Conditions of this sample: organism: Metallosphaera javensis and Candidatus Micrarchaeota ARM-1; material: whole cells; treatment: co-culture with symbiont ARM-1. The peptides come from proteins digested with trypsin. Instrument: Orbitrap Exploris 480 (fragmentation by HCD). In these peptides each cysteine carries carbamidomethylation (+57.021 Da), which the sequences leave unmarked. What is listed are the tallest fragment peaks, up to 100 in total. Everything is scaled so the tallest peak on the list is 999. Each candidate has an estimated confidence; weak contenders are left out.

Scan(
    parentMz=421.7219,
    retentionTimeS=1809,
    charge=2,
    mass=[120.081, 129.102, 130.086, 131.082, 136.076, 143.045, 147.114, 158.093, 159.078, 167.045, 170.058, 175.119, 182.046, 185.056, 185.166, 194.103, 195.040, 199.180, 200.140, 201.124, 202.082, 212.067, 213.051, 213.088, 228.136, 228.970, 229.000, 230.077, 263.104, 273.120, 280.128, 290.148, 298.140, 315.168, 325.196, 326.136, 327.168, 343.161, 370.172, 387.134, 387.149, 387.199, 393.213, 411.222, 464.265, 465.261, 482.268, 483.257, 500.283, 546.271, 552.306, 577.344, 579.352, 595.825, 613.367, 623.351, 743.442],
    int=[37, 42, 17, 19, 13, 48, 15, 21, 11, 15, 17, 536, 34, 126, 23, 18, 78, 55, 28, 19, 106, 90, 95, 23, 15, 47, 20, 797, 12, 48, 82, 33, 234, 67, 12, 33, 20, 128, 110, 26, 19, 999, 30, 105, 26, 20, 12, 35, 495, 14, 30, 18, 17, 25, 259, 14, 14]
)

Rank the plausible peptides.
1. DNIIPDR 0.95

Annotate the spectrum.
y1-NH3 158.093
y1 175.119
internal-NI-CO 200.140
a2 202.082
b2-H2O 212.067
b2-NH3 213.051
internal-PD 213.088
internal-NI 228.136
b2 230.077
y2-NH3 273.120
y2 290.148
a3 315.168
b3-NH3 326.136
b3 343.161
y3-NH3 370.172
y3 387.199
y4-H2O 482.268
y4-NH3 483.257
y4 500.283
y5 613.367

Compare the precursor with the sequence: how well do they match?
The deviation from the calculated m/z of 421.7220 is -0.2 ppm.